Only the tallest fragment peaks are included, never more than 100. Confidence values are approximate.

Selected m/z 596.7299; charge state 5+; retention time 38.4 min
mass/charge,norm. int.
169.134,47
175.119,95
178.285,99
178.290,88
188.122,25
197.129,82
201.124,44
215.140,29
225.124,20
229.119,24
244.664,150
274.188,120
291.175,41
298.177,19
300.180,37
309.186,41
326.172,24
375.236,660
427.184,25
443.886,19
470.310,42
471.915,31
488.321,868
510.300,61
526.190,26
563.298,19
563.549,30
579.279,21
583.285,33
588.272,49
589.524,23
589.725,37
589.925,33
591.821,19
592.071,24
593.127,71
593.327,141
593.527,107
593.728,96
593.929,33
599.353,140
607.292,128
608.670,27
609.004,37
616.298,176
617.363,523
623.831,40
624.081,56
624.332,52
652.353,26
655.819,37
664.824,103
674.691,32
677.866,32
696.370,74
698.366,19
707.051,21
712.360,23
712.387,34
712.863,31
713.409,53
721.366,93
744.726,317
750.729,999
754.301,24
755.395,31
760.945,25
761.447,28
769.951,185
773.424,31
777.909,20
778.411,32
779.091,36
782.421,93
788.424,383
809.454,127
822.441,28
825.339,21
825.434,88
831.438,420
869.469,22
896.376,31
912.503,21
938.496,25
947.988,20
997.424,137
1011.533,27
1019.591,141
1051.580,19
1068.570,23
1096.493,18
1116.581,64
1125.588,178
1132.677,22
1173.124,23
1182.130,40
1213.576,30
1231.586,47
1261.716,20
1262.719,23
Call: EVKEEKPEFDPILLRPVDDLELTVR
Confidence: 99%
Modifications: none
Molecular formula: C134H219N33O43
Calculated mass: 2978.5965 Da
Matched intensity: 74%
Backbone bonds with an ion: 13 of 24
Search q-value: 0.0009
Taxon: Escherichia coli
Termini: one end was not made by the enzyme
Peak annotations: 169.134 (internal PV-CO); 175.119 (y1+); 188.122 (y3++); 197.129 (internal PV); 201.124 (a2+); 215.140 (internal LT); 229.119 (b2+); 244.664 (y4++); 274.188 (y2+); 300.180 (y5-H2O++); 309.186 (y5++); 326.172 (internal DPI); 375.236 (y3+); 427.184 (internal PVDD); 470.310 (y4-H2O+); 488.321 (y4+); 593.127 (precursor-H2O^5); 593.327 (precursor-NH3^5); 593.527 (precursor-NH3^5 13C); 593.728 (precursor-NH3^5 13C2); 593.929 (precursor-NH3^5 13C3); 599.353 (y5-H2O+); 607.292 (b10-H2O++); 608.670 (b15+++); 609.004 (b15+++ 13C); 616.298 (b10++); 617.363 (y5+); 655.819 (b11-H2O++); 664.824 (b11++); 712.360 (b12-H2O++); 712.387 (b18+++); 712.863 (b12-H2O++ 13C); 713.409 (y12++); 721.366 (b12++); 750.729 (b19+++); 760.945 (y13-H2O++); 761.447 (y13-H2O++ 13C); 769.951 (y13++); 777.909 (b13++); 778.411 (b13++ 13C); 788.424 (b20+++); 822.441 (b7-H2O+); 831.438 (b21+++); 912.503 (b15++); 1116.581 (b19-H2O++); 1125.588 (b19++); 1173.124 (b20-H2O++); 1182.130 (b20++); 1213.576 (b10-H2O+); 1231.586 (b10+)

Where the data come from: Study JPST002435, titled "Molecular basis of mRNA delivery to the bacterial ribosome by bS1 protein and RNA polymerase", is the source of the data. Origin (species): Escherichia coli. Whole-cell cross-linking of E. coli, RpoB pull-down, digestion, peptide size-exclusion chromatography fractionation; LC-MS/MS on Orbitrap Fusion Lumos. Sample details: fraction: peptide SEC fraction 5. Proteolysis: trypsin. Recorded with HCD fragmentation (instrument: Orbitrap Fusion Lumos).